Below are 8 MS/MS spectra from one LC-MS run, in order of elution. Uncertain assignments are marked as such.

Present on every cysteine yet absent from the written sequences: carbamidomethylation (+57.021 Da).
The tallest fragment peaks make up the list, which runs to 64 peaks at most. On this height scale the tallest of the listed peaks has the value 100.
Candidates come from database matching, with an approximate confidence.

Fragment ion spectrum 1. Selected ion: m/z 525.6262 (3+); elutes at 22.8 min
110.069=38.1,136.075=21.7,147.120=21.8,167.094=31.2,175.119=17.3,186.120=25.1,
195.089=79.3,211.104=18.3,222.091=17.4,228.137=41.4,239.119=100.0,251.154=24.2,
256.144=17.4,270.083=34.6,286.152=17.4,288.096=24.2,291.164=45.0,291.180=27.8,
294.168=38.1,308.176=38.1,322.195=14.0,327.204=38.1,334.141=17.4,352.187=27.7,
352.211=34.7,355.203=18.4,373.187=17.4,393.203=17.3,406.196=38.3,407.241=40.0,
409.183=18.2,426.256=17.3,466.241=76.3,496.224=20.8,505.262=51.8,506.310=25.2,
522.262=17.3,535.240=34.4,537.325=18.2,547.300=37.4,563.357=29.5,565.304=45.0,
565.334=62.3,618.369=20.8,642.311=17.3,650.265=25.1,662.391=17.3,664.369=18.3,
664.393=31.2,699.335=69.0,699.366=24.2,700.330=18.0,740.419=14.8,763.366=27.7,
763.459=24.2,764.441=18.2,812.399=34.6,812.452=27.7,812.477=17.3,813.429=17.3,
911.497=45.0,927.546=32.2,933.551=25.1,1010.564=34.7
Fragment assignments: 291.164 y3 +SGK | 406.196 y4 +D | 505.262 y5 +V | 642.311 y6 +H | 699.335 y7 +G | 911.497 y9 +VI | 1010.564 y10 +V | 466.241 b4 | 565.304 b5 +V | 664.369 b6 +V | 763.459 b7 +V | 933.551 b9 +IG | 195.089 y4-NH3++ | 547.300 b5-H2O | 327.204 int. LNV | 407.241 int. VIGH | 409.183 int. GHVD | 110.069 Imm-H
Match: THLNVVVIGHVDSGK 99%
PTMs: none; Precursor mass error: -0.6 ppm; Backbone bonds with an ion: 9 of 14

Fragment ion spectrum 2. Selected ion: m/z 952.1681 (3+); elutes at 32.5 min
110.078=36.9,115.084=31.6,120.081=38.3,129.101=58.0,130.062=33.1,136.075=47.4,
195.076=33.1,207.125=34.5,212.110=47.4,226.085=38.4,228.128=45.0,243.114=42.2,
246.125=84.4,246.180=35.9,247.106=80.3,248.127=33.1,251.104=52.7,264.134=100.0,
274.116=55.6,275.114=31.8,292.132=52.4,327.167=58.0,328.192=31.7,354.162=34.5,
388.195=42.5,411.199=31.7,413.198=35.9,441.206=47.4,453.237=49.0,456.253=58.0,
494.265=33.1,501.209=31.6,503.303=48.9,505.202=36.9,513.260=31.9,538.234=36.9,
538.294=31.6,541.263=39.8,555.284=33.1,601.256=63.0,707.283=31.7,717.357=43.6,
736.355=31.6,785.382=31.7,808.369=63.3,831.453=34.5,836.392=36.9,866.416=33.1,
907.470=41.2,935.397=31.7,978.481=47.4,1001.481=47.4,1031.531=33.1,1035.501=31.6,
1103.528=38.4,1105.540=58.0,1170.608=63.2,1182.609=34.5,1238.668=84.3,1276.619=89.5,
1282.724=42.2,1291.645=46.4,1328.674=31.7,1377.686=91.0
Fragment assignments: 246.180 y2 +VK | 503.303 y4 +AW | 1238.668 y11 | 292.132 b2 +QY | 129.101 y1-H2O | 274.116 b2-H2O | 717.357 b7-H2O | 264.134 a2 | 136.075 Imm-Y
Match: QYISSGVINLDKPSNPSSHEVVAWVK 60%

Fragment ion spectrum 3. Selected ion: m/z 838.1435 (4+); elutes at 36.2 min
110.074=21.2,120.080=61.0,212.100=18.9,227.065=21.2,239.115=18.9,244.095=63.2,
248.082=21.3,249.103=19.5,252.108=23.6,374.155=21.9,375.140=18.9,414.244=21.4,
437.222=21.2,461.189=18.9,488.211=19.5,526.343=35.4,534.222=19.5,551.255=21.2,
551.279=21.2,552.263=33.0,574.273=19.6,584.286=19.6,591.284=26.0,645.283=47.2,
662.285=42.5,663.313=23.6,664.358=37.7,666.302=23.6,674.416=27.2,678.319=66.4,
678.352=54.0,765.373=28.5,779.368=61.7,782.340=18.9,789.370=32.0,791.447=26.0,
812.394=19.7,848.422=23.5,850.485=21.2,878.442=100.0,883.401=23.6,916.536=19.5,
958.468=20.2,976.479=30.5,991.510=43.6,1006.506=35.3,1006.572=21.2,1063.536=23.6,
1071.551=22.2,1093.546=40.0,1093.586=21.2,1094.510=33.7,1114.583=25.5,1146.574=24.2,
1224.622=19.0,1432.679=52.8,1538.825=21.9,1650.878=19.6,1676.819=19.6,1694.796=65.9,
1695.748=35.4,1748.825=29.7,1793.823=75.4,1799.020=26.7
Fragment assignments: 591.284 y5 | 678.319 y6 +S | 1006.506 y9 +SQI | 1093.546 y10 +S | 244.095 b2 +DQ | 375.140 b3 +M | 488.211 b4 +L | 976.479 b8 | 1146.574 b10 +LG | 1432.679 b13 +NGD | 1694.796 b15 +FD | 1793.823 b16 +V | 414.244 y4-NH3 | 574.273 y5-NH3 | 227.065 b2-NH3 | 584.286 b5-NH3 | 958.468 b8-H2O | 1071.551 b9-H2O | 374.155 int. CNV | 110.074 Imm-H | 120.080 Imm-F
Match: DQMLLHHTLGNGDFDVFANMSSQISCNVAK 90%
PTMs: only the fixed ones; Precursor mass error: +3.7 ppm; Backbone bonds with an ion: 12 of 29

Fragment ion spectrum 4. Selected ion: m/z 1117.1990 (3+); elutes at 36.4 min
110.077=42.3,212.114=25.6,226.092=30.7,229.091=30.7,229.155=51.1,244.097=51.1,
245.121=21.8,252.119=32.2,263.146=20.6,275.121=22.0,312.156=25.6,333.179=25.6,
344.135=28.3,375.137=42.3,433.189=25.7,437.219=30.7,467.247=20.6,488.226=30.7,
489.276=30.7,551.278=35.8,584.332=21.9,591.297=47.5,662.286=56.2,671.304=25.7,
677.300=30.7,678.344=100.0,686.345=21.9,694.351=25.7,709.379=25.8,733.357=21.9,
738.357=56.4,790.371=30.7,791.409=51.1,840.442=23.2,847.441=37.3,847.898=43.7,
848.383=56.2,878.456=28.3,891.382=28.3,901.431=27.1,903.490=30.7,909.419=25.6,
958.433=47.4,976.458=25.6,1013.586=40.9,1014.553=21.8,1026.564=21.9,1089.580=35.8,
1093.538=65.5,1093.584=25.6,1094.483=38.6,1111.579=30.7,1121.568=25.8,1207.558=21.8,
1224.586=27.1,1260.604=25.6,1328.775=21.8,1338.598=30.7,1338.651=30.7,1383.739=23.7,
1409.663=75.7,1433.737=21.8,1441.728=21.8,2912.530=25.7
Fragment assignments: 591.297 y5 | 791.409 y7 +IS | 1093.538 y10 +SSQ | 1224.586 y11 +M | 1338.598 y12 +N | 1409.663 y13 +A | 244.097 b2 +DQ | 375.137 b3 +M | 488.226 b4 +L | 738.357 b6 +LH | 976.458 b8 +HT | 1089.580 b9 +L | 1260.604 b11 +GN | 790.371 b14++ +GDF | 847.898 b15++ +D | 1207.558 y11-NH3
Match: DQMLLHHTLGNGDFDVFANMSSQISCNVAK 90%
PTMs: only the fixed ones; Precursor mass error: +12.7 ppm; Backbone bonds with an ion: 15 of 29

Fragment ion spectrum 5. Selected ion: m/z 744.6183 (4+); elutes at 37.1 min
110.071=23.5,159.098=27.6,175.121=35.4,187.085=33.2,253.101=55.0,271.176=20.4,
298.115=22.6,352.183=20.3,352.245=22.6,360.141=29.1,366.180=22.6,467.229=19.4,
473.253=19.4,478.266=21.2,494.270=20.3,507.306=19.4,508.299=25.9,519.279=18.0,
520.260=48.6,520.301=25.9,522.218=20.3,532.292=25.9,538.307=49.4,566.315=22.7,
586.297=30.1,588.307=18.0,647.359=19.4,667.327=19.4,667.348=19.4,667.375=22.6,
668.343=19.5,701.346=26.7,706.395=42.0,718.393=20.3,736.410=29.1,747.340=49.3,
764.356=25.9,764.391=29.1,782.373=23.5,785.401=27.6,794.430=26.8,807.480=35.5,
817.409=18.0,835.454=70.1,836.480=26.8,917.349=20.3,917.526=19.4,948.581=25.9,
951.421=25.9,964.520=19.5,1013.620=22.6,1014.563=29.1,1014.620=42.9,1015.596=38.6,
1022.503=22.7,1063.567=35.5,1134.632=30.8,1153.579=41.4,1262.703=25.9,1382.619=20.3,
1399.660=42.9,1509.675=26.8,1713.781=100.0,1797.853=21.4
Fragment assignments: 175.121 y1 +R | 538.307 y4 +SYL | 667.348 y5 +E | 782.373 y6 +D | 520.260 y8++ +TR | 1153.579 y9 +N | 1399.660 y11 +MD | 764.356 y12++ +Q | 1713.781 y13 +W | 747.340 y18+++ | 736.410 b7 | 835.454 b8 +V | 1063.567 b10 +LD | 532.292 b10++ | 1134.632 b11 +A | 1262.703 b12 +Q | 271.176 y2-NH3 | 520.301 y4-H2O | 1022.503 y8-NH3 | 1382.619 y11-NH3 | 1509.675 y12-H2O | 718.393 b7-H2O | 807.480 a8 | 366.180 int. LHD | 467.229 int. TLHD | 110.071 Imm-H
Match: GLVTLHDVLDAQWQMDNTRDESYLR 99%
PTMs: none; Precursor mass error: +6.6 ppm; Backbone bonds with an ion: 13 of 24

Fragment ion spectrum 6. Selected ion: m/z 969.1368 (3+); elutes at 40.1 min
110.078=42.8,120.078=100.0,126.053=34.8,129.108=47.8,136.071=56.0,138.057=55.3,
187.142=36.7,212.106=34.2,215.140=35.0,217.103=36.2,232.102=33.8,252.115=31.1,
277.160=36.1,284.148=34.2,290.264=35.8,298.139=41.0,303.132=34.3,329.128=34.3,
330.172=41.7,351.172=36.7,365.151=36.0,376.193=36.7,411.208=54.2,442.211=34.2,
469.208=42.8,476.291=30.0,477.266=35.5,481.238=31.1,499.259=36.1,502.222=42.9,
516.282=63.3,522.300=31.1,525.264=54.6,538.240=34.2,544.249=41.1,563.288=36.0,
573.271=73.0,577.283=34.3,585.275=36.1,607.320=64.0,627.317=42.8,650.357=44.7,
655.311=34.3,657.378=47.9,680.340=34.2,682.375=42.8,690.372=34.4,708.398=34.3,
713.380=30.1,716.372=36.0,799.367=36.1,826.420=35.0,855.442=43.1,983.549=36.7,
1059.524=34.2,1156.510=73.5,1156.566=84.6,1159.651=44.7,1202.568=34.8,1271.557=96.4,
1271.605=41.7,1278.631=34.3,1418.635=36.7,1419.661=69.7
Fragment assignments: 476.291 y4 | 607.320 y5 +M | 855.442 y7 +FT | 1156.510 y10 +GED | 1271.557 y11 +D | 1418.635 y12 +F | 215.140 b2 +TL | 1059.524 b11 | 690.372 y6-H2O | 499.259 b6-H2O | 627.317 b7-H2O | 187.142 a2 | 303.132 int. SSGA | 120.078 Imm-F
Match: TLSSGAQATIEIDSLFDGEDFTMSITR 90%
PTMs: none; Precursor mass error: +6.4 ppm; Backbone bonds with an ion: 8 of 26

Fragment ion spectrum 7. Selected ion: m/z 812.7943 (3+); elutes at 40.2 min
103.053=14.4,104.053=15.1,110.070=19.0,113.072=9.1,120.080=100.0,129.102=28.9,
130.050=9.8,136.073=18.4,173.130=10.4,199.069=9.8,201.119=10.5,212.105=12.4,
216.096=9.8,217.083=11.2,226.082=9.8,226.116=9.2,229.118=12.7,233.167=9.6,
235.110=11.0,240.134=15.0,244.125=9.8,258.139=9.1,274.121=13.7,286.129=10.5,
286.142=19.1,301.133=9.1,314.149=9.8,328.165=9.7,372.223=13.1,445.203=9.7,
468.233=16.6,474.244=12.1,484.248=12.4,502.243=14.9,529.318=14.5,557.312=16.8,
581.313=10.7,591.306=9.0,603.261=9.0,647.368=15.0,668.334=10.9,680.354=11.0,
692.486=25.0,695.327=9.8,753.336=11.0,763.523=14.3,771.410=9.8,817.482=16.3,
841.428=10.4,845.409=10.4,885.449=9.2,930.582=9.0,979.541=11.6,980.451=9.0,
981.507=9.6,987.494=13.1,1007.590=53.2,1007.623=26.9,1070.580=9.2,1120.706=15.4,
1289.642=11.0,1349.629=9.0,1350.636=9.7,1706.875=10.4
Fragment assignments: 692.486 b6 | 763.523 b7 +A | 1007.590 b9 +ED | 129.102 y1-H2O | 244.125 y2-NH3 | 557.312 y10-NH3++
Match: RPLVIIAEDIEGEALAVCILNK 60%

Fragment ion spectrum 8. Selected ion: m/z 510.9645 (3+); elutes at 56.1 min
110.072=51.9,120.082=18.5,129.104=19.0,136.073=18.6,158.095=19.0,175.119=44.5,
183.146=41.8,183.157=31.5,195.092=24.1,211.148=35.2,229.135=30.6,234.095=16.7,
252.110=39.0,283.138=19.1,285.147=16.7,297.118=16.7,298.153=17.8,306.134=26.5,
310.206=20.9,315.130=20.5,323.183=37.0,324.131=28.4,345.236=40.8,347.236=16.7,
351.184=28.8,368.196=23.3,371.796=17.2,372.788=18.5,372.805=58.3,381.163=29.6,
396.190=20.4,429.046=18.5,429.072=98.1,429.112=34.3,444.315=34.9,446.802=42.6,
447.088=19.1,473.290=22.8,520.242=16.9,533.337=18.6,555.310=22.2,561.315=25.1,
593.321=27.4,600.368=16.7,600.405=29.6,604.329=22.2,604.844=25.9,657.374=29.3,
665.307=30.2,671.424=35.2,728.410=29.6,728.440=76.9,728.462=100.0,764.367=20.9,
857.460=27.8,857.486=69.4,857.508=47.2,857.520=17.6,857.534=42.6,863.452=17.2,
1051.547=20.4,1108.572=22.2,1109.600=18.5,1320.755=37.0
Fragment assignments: 175.119 y1 +R | 671.424 y7 | 728.440 y8 +G | 857.486 y9 +E | 1051.547 y11 +GH | 1108.572 y12 +G | 604.329 y13++ +V | 1320.755 y14 +L | 211.148 b2 +LP | 158.095 y1-NH3 | 183.146 a2 | 252.110 int. GGH | 315.130 int. EGAG | 324.131 int. GHE | 561.315 int. PLVGGH | 110.072 Imm-H
Match: LPLVGGHEGAGVVVAR 99%
PTMs: none; Precursor mass error: +2.5 ppm; Backbone bonds with an ion: 8 of 15

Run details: The proteins were cleaved with trypsin.